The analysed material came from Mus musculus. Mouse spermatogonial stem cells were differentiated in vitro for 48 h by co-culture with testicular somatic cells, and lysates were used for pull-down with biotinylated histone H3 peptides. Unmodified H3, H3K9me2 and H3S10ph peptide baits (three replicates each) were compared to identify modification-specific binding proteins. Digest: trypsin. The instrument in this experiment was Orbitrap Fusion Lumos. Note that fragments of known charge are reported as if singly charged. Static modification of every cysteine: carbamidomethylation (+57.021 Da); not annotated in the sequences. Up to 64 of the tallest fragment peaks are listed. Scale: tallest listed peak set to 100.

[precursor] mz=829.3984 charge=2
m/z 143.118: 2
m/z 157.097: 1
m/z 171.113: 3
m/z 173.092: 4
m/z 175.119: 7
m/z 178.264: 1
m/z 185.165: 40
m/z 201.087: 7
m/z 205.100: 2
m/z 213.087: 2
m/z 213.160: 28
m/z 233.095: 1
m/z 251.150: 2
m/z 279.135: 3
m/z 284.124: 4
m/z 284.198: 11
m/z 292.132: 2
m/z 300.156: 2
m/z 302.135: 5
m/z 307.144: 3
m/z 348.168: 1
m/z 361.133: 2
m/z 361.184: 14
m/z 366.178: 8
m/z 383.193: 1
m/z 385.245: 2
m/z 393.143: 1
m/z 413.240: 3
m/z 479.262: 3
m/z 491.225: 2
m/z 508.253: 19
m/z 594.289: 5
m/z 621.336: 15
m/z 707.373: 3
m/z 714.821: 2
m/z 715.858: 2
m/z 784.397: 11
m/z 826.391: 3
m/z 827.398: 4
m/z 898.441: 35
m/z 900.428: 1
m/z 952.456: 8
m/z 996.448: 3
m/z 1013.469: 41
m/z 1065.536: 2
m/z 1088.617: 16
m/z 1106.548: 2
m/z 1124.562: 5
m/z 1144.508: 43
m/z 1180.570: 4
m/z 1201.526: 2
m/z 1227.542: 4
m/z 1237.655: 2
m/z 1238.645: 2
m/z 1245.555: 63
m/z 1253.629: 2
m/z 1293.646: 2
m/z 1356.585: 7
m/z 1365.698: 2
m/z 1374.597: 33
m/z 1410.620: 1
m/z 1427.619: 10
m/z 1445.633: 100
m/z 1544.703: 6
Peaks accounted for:
y1 175.119
y3 361.184
y4 508.253
y5 621.336
y6 784.397
y7 898.441
y8 1013.469
y9 1144.508
y10 1245.555
y11 1374.597
y12 1445.633
y13 1544.703
b2 213.160
b3 284.198
b4 413.240
y4-NH3 491.225
y8-NH3 996.448
y10-H2O 1227.542
y11-H2O 1356.585
y12-H2O 1427.619
a2 185.165
a4 385.245
internal-VA-CO 143.118
internal-VA 171.113
internal-AE-CO 173.092
internal-AE 201.087
internal-TM-CO 205.100
internal-TM 233.095
internal-AET-H2O 284.124
internal-VAE 300.156
internal-AET 302.135
internal-DNY 393.143
Best match: IVAETMDNYLFGER, near certain
Formula: C73H112N18O24S | Precursor error: +0.3 ppm | Share of listed intensity explained: 84% | Backbone bonds with an ion: 12 of 13 | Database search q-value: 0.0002 | Order not fixed by the main ion series: G12-E13